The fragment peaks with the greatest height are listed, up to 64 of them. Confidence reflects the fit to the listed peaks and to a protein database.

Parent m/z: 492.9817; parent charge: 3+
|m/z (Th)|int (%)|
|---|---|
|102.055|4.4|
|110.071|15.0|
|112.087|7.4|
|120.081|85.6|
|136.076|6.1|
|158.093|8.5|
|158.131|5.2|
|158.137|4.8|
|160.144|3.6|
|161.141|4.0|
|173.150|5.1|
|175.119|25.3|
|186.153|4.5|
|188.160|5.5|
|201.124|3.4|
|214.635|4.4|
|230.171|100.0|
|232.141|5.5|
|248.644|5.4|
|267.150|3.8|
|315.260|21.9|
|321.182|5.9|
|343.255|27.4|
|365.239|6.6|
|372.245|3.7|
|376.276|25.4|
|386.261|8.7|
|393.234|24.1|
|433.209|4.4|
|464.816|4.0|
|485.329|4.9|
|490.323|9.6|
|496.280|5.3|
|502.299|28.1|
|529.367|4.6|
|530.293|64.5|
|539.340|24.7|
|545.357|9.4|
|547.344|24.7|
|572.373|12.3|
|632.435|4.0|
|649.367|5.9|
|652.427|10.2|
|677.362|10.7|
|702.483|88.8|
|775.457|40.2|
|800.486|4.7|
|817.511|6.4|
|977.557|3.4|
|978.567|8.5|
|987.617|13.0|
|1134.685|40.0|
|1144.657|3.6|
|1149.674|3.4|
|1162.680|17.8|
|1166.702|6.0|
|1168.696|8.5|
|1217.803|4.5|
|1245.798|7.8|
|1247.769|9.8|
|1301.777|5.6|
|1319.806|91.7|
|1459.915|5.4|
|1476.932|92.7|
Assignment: (+229.16)-IFGLDIK(+229.16)GR
Assignment confidence: very high, 99%
Precursor mass error: +0.2 ppm
Backbone bonds with an ion: 7 of 8
Organism: Homo sapiens
Fragment matches: 175.119 (y1), 232.141 (y2), 702.483 (y4), 817.511 (y5), 987.617 (y7), 1134.685 (y8), 343.255 (b1), 490.323 (b2), 547.344 (b3), 775.457 (b5), 1245.798 (b7), 158.093 (y1-NH3), 572.373 (y3-NH3), 800.486 (y5-NH3), 315.260 (a1), 1217.803 (a7), 1476.932 (parent), 433.209 (int. FGLD), 112.087 (imm R-NH3), 120.081 (imm F), 230.171 (cleaved tag)

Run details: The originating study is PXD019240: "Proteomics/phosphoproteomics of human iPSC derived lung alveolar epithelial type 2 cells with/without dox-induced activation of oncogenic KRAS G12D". The sample under study is from Homo sapiens. Sample details: strain: iPSC line with NKX2-1 GFP and SFTPC tdTomato reporters; material: iPSC-derived alveolar epithelial type 2 cells; genotype: doxycycline-inducible KRAS G12D in AAVS1; extract: whole proteome; tmt mix: doxycycline vs vehicle. The protease used was trypsin. Instrument | Q Exactive HF-X. The peak lists were processed by MaxQuant, which moves fragments of known charge to their 1+ m/z.